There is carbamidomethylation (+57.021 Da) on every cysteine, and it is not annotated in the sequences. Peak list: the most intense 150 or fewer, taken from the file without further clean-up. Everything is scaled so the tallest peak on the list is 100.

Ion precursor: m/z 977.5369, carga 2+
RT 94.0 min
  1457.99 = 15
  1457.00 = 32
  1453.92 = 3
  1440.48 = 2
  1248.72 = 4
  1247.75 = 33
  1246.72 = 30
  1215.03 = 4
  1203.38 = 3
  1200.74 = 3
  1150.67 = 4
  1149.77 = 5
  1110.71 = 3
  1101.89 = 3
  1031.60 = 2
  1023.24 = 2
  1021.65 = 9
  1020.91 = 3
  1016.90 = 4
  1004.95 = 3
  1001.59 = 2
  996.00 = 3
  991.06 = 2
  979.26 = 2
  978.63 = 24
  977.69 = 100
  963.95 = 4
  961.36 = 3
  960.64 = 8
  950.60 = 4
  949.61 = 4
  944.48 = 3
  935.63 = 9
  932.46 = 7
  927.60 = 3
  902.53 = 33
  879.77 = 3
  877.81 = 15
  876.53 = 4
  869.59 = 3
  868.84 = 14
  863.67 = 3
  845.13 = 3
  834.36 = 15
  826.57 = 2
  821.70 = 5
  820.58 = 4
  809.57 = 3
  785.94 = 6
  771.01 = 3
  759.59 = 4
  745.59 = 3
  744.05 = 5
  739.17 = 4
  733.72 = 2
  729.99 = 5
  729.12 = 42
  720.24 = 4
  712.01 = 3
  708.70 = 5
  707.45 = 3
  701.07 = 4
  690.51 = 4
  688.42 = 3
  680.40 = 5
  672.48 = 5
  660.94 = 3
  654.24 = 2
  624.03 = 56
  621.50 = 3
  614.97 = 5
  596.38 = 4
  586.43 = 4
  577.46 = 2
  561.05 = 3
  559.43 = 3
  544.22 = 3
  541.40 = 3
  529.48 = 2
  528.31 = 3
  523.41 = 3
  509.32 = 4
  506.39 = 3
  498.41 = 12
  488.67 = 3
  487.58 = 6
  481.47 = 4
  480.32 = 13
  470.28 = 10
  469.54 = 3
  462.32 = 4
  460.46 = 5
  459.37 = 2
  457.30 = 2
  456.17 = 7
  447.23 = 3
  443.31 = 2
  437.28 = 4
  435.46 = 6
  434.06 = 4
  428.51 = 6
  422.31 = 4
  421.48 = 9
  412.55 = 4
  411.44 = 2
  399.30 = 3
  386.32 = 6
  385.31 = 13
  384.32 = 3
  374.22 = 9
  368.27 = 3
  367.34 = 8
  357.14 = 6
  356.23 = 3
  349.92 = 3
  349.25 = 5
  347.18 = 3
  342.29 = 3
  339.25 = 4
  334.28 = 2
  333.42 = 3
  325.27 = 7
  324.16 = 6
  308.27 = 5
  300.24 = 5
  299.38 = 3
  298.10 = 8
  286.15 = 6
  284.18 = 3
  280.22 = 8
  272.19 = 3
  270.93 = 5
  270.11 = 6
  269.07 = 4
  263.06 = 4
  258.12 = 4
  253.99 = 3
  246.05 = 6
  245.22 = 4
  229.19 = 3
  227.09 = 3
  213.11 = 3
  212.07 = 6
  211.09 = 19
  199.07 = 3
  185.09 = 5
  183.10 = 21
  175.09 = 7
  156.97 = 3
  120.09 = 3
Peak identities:
- 120.09: imm(F)
- 175.09: y1
- 183.10: b2-H2O
- 229.19: y2-NH3
- 367.34: b4-H2O
- 374.22: y3
- 385.31: b4
- 470.28: y4-NH3 or a5
- 480.32: b5-H2O
- 481.47: b5-H2O M+1
- 498.41: b5
- 577.46: b6-H2O
- 586.43: y5
- 624.03: y11++
- 690.51: b7-H2O
- 729.12: y13++
- 820.58: y7
- 877.81: y16++
- 949.61: y8
- 1149.77: y10
- 1150.67: y10 M+1
- 1246.72: y11
- 1457.00: y13
- 1457.99: y13 M+1
Call: ISSPLPLPEAESFVIQAR
How sure: firm
Mods: none; Precursor error: +1.1 ppm; Share of listed intensity explained: 31%; Backbone bonds with an ion: 10 of 17; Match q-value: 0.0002; Observed mass: 1953.059 Da

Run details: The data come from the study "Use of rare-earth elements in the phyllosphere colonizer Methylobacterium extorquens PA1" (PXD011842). The specimen is from Methylorubrum extorquens PA1. Experimental condition: strain: PA1; material: bacterial cells. The protein sample was treated with trypsin for digestion. Spectra from Orbitrap Fusion, fragmentation method HCD. MS2 resolution: low (0.5 m/z tolerance).